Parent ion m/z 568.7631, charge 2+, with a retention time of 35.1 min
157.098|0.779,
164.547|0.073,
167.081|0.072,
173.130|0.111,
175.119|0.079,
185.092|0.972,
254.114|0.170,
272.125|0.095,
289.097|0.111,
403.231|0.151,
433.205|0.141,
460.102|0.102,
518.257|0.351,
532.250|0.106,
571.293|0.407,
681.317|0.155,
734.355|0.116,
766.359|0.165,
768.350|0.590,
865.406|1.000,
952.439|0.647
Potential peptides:
1. SPSPSYDVER	near certain, 99%
PTMs: none
Calculated monoisotopic mass: 1135.5146 Da
Explained intensity: 81%
Bond coverage: 7 of 9
Neutral mass: 1135.512 Da
Order taken from the database: S1-P2, V8-E9
Assignments: y1+ (175.119), y3+ (403.231), y4+ (518.257), y5+ (681.317), y6+ (768.350), y7+ (865.406), y7++ (433.205), y8+ (952.439), b2+ (185.092), b3+ (272.125), b2-H2O+ (167.081), b3-H2O+ (254.114), a2+ (157.098)

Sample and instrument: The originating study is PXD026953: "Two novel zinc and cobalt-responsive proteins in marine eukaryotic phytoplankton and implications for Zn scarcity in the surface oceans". Recorded for this sample: organism: Thalassiosira pseudonana; strain: CCMP1335; material: whole cells; treatment: cobalt added (no zinc); time: log phase; medium: EDTA-buffered trace metal seawater medium. The enzyme used for digestion was trypsin. The data come from Q Exactive.